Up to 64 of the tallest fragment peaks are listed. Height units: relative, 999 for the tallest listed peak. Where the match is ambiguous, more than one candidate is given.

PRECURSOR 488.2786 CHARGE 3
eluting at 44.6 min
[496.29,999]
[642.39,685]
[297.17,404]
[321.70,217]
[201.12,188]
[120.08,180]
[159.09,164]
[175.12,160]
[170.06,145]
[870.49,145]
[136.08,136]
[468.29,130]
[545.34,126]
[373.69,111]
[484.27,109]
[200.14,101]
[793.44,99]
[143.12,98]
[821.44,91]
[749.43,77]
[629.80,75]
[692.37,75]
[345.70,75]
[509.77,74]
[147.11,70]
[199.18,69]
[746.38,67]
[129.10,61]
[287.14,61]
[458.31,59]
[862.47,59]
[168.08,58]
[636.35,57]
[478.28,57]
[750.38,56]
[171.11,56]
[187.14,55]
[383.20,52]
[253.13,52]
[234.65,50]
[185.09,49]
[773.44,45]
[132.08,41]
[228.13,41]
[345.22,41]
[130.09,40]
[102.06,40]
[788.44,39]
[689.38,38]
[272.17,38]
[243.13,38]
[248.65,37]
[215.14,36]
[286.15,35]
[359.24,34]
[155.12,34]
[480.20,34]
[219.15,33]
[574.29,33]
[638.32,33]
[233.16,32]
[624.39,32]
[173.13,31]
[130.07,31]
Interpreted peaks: [(175.12, "y1"), (345.22, "y3"), (458.31, "y4"), (545.34, "y5"), (642.39, "y6"), (321.70, "y6^2+"), (773.44, "y7"), (870.49, "y8"), (484.27, "y9^2+"), (286.15, "b2"), (383.20, "b3"), (496.29, "b4"), (248.65, "b4^2+"), (297.17, "b5^2+"), (345.70, "b6^2+"), (821.44, "b7"), (624.39, "y6-H2O"), (478.28, "b4-H2O"), (636.35, "b12-NH3^2+"), (468.29, "a4"), (793.44, "a7"), (143.12, "int. IG-CO"), (171.11, "int. IG"), (173.13, "int. SI-CO"), (185.09, "int. PS"), (201.12, "int. SI"), (102.06, "imm. E")]
Ranked matches:
#1 REPLPPMPSIGLR: secure, 99%
Modifications: none | Elemental formula: C65H111N19O17S | Precursor mass error: +0.9 ppm | Explained intensity: 63% | Backbone bonds with an ion: 10 of 12 | Source protein: RNA-binding protein lark (PSYICH_LOCUS10622, A0A9P0GBQ2) | Protein positions: 278-290

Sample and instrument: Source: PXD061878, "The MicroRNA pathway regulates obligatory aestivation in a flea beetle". The specimen is from Psylliodes chrysocephalus. The sample: material: whole body, adult females (pool of 4). The sample was digested using trypsin. Instrument: Q Exactive (fragmentation by HCD).